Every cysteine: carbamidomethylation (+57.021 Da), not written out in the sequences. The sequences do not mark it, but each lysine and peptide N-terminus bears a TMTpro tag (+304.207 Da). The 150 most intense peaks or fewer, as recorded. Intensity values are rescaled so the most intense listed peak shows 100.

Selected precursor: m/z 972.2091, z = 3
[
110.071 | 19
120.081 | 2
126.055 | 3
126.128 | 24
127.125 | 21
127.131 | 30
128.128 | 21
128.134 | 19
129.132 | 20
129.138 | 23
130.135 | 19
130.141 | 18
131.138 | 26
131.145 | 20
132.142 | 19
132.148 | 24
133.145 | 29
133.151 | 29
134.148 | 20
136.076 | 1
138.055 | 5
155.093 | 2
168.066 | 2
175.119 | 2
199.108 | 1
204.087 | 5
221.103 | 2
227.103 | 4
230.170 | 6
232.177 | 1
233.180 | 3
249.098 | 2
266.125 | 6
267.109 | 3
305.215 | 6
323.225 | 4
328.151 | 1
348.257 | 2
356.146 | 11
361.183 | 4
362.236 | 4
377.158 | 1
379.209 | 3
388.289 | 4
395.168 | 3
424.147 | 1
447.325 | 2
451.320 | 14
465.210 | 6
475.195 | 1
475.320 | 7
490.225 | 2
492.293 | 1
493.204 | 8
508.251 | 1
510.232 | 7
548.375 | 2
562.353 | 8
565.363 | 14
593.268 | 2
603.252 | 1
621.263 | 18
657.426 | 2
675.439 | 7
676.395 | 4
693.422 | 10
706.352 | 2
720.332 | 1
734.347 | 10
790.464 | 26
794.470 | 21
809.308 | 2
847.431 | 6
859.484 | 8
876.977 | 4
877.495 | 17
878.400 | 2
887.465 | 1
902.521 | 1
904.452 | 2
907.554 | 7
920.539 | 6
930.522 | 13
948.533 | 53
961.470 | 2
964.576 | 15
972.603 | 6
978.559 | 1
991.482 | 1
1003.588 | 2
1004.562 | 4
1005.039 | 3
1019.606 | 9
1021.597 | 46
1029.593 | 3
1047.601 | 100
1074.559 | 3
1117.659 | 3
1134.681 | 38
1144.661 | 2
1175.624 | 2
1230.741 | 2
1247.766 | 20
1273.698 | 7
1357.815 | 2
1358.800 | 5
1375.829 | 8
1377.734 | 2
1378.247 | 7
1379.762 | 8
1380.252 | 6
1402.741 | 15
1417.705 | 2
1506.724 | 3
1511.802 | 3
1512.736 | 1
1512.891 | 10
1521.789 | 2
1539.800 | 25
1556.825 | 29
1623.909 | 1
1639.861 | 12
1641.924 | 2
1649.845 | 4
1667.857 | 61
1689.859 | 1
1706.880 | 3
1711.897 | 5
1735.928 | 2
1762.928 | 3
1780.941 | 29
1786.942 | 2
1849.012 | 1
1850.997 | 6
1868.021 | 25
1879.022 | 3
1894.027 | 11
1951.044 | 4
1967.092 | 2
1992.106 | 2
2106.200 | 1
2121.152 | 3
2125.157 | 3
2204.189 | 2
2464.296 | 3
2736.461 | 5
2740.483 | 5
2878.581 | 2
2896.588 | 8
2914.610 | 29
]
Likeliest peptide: GLSLDSAVPEEHQILGGLTQNK
Confidence: firm, 99%
Modified residues: only the fixed ones | Chemical formula: C115[13C]14H214N30[15N]4O41 | Intensity explained: 85% | Bonds covered: 21 of 21 | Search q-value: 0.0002 | From protein: Tryptophan 5-hydroxylase 2 (Tph2, Q8CGU9)
Identified fragments: imm(H) (110.071) | reporter (126.128) | reporter (127.125) | reporter (127.131) | reporter (128.128) | reporter (128.134) | reporter (129.132) | reporter (129.138) | reporter (130.135) | reporter (130.141) | reporter (131.138) | reporter (131.145) | reporter (132.142) | reporter (132.148) | reporter (133.145) | reporter (133.151) | reporter (134.148) | internal PE-CO (199.108) | internal PE (227.103) | internal EH-H2O (249.098) | internal HQ (266.125) | internal EH (267.109) | intact tag (305.215) | internal PEE (356.146) | b1 (362.236) | internal EHQ-H2O (377.158) | internal HQI (379.209) | internal EHQ (395.168) | a2 (447.325) | y1 (451.320) | b2 (475.320) | internal HQIL (492.293) | internal PEEH (493.204) | internal EHQI (508.251) | b3 (562.353) | y2 (565.363) | internal PEEHQ (621.263) | b4-H2O (657.426) | b4 (675.439) | y3-NH3 (676.395) | y3 (693.422) | internal PEEHQI (734.347) | b5 (790.464) | y4 (794.470) | b6-H2O (859.484) | y13-H2O 2+ (876.977) | b6 (877.495) | y5 (907.554) | a7 (920.539) | b7-H2O (930.522) | b7 (948.533) | y6 (964.576) | y7-H2O (1003.588) | y7-NH3 (1004.562) | a8 (1019.606) | y7 (1021.597) | b8-H2O (1029.593) | b8 (1047.601) | y8-NH3 (1117.659) | y8 (1134.681) | b9 (1144.661) | b20 2+ (1175.624) | y9-NH3 (1230.741) | y9 (1247.766) | b10 (1273.698) | y10-H2O (1357.815) | y10-NH3 (1358.800) | y10 (1375.829) | b11 (1402.741) | a12 (1511.802) | y11 (1512.891) | b12-H2O (1521.789) | b12 (1539.800) | y12-H2O (1623.909) | a13 (1639.861) | y12 (1641.924) | b13-H2O (1649.845) | b13 (1667.857) | b14-H2O (1762.928) | b14 (1780.941) | y14-NH3 (1850.997) | y14 (1868.021) | b15 (1894.027) | b16 (1951.044) | y15 (1967.092) | b18 (2121.152) | y17 (2125.157) | b19-H2O (2204.189) | b21 (2464.296) | precursor (2914.610)

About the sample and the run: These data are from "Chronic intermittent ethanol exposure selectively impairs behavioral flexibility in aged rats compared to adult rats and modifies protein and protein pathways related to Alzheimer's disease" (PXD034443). Species: Rattus norvegicus. Conditions of this sample: material: hippocampus; time: young adult (8 weeks old at start); tmt mix: ethanol gavage and water gavage rats; fraction: 3. The sample was digested using trypsin. The experiment used Q Exactive HF as its mass spectrometer.